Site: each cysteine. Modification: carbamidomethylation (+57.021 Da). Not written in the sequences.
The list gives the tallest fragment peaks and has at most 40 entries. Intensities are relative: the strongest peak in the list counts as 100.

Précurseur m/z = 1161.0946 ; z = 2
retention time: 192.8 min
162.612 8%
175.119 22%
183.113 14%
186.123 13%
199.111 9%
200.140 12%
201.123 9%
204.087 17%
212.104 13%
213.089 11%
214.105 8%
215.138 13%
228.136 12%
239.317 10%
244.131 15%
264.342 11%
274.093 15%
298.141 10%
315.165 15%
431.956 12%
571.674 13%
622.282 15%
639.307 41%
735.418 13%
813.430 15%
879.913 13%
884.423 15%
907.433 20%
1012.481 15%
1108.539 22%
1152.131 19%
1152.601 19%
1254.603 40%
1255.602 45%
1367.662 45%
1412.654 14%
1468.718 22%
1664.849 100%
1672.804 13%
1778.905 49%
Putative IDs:
1. QVEGKNPVTIFSLATNEMWR isolated at M+1 | 90%
Mods: none
Formula: C103H162N28O31S
Share of listed intensity explained: 58%
Bond coverage: 7 of 19
Protein: Single-stranded DNA-binding protein, mitochondrial (SSBP1, Q04837)
Protein positions: 47-66
Organism: Homo sapiens
Peak annotations:
y(1)+ 175.119
int(VT-H2O) 183.113
int(GK) 186.123
a(2)+ 200.140
int(VT) 201.123
int(NP) 212.104
int(TI) 215.138
b(2)+ 228.136
int(EGK) 315.165
b(6)-NH3+ 639.307
y(10)+ 1254.603
y(10)+ M+1 1255.602
y(11)+ 1367.662
y(12)+ 1468.718
y(14)+ 1664.849
y(15)+ 1778.905

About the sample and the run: Source organism: Homo sapiens. Sample details: material: colon mucosa biopsy; clinical group: rheumatoid arthritis, gastrointestinal healthy; method: label-free LC-MS/MS, Q Exactive Plus, positive DDA. Proteins were proteolysed with trypsin. Acquired with HCD fragmentation.